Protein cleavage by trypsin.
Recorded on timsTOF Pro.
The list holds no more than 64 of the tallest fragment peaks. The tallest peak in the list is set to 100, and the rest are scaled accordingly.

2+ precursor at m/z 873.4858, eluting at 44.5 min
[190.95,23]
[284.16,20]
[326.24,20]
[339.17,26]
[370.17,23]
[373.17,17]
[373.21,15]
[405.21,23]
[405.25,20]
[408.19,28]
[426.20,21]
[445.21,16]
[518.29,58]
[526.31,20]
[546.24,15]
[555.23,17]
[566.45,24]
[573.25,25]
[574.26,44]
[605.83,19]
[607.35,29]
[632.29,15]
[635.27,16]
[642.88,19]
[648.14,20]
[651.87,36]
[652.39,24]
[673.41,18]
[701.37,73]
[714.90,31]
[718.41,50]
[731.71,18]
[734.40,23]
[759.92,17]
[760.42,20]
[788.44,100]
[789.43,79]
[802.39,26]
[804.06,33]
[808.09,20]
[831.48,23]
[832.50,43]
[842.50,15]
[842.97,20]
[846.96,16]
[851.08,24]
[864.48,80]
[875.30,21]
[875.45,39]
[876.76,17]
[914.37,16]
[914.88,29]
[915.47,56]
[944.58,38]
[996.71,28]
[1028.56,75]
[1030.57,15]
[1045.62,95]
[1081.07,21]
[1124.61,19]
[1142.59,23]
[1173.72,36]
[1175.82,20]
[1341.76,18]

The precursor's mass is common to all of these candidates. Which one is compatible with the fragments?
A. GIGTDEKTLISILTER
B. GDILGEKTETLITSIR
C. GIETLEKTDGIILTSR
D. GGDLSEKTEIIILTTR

Choice A, GIGTDEKTLISILTER.

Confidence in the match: high
Matched peaks: [(405.21, "y3"), (426.20, "b5-H2O"), (518.29, "y4"), (573.25, "b6"), (605.83, "b12-H2O++"), (642.88, "y11-H2O++"), (701.37, "y6-NH3"), (718.41, "y6"), (759.92, "y13++"), (760.42, "y13++ iso1"), (788.44, "y14++"), (802.39, "b8"), (831.48, "y7"), (864.48, "precursor-H2O++"), (915.47, "b9"), (944.58, "y8"), (1028.56, "b10"), (1045.62, "y9"), (1173.72, "y10"), (1341.76, "b13")]